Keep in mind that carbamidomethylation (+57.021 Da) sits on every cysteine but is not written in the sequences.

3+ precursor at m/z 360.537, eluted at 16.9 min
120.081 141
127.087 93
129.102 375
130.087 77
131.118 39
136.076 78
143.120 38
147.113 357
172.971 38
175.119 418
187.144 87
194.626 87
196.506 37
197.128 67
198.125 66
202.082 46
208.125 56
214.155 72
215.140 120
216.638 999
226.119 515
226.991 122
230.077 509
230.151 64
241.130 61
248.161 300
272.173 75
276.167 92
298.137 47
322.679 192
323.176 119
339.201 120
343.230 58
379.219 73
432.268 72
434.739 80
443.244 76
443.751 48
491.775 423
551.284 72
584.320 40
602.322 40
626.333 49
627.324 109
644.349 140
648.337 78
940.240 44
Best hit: PPQIPDTRR (prob. 0.99)
Cleavages seen: 6 of 8
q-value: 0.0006
Source protein: Chromatin modification-related protein MEAF6 (MEAF6, Q9HAF1)
Taxon: Homo sapiens
Precursor neutral mass: 1078.589 Da
Termini: one end was not made by the enzyme
Residues whose order the peaks leave open: P5-D6, T7-R8
Peak identities: y1+ = 175.12; y3+ = 432.27; y3++ = 216.64; y5+ = 644.35; y5++ = 322.68; y6++ = 379.22; y7++ = 443.24; y8++ = 491.78; b3+ = 323.18; b6+ = 648.34; y3-NH3++ = 208.13; y5-H2O+ = 626.33; y5-NH3+ = 627.32; y7-NH3++ = 434.74; int. PQ-CO = 198.13; int. PQ = 226.12; int. PQI = 339.20; int. PQIPD = 551.28

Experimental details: The sample was sourced from Homo sapiens. Protease for the digest: trypsin. Spectra were acquired by HCD fragmentation; the instrument was Orbitrap Exploris 480.